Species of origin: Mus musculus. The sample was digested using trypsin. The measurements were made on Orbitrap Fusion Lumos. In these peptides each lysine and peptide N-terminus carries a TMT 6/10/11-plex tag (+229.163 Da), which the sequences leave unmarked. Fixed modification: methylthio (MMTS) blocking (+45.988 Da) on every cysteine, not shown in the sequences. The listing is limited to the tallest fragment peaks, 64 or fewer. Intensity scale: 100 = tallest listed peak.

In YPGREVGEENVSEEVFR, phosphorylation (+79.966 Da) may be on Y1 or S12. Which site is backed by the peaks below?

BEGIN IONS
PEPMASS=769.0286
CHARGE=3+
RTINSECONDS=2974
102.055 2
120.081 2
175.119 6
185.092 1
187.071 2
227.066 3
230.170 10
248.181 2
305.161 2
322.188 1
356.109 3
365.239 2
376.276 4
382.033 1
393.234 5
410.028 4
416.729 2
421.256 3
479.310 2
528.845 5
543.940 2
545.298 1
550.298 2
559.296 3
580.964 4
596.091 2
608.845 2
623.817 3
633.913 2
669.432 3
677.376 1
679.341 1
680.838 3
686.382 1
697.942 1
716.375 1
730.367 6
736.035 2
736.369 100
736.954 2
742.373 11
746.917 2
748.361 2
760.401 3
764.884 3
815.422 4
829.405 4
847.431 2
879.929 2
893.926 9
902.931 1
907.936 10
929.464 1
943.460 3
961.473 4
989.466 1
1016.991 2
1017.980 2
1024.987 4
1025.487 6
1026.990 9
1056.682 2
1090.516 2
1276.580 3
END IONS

The position is S12, as in YPGREVGEENVS(ph)EEVFR. Modification at S12 explains b1 at 393.234, b9++ at 623.817 and b11++ at 730.367; modification at Y1 does not.

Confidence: very strong, 99%
Annotation:
ion	m/z
immonium E	102.055
immonium F	120.081
y1	175.119
internal-GE	187.071
cleaved tag	230.170
y2-NH3	305.161
y2	322.188
a1	365.239
b1	393.234
b5++	416.729
y3	421.256
y4	550.298
b8++	559.296
b9++	623.817
y5	679.341
b10++	680.838
b4-NH3	686.382
b11++	730.367
p-H3PO4+++	736.369
y6-H3PO4	748.361
b12-H3PO4++	764.884
b5-NH3	815.422
b13-H3PO4++	829.405
y7-H3PO4	847.431
b14-H3PO4++	893.926
y16-H3PO4++	907.936
b15-H3PO4++	943.460
y8-H3PO4	961.473
b16-H3PO4++	1016.991
y9-H3PO4	1090.516
y11-H3PO4	1276.580